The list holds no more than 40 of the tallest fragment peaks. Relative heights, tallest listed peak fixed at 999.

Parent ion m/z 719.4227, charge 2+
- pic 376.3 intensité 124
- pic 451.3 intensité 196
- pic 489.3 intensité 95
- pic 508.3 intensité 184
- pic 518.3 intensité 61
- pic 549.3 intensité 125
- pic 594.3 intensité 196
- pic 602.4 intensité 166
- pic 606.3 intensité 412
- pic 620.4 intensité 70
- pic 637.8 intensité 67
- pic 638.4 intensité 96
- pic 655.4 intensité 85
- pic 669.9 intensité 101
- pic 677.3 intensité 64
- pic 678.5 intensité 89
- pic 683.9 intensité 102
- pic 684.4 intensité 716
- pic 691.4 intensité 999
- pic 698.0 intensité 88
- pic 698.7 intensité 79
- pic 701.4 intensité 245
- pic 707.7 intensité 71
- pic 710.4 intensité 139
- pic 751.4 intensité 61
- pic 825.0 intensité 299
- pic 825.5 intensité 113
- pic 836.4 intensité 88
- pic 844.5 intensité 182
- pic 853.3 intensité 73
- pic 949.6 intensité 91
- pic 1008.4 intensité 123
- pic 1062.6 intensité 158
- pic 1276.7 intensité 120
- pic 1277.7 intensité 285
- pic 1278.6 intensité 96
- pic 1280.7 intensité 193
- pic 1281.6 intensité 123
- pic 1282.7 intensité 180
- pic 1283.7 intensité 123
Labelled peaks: y5 (594.3); y7 +IE (836.4); y8 +L (949.6); y9 +L (1062.6); b1 +(tmtpro)-A (376.3); b2 +L (489.3); b3 +L (602.4); b5 +IE (844.5); parent-H2O 2+ (710.4)
Putative peptide: (tmtpro)-ALLIEGAQYR [0.90]
Mods: a TMTpro tag on the N-terminus
Elemental formula: C59[13C]7H109N15[15N]2O18
Monoisotopic mass: 1436.8312 Da
Explained intensity: 18%
Bond coverage: 4 of 9
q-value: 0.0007
Taxon: Streptomyces formicae
Observed mass: 1436.831 Da
Order taken from the database: I4-E5, G6-R10

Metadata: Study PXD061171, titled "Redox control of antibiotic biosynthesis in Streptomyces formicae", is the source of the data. The sample derives from Streptomyces formicae. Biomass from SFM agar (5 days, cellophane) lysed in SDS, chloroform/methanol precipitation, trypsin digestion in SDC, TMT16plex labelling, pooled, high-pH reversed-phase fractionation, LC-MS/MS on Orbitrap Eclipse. Recorded for this sample: material: whole-cell biomass; medium: SFM agar; time: 5 days growth. Proteolysis was carried out with trypsin. Acquisition: CID on Orbitrap Eclipse. Low-resolution MS/MS; allow 0.5 m/z on fragment masses.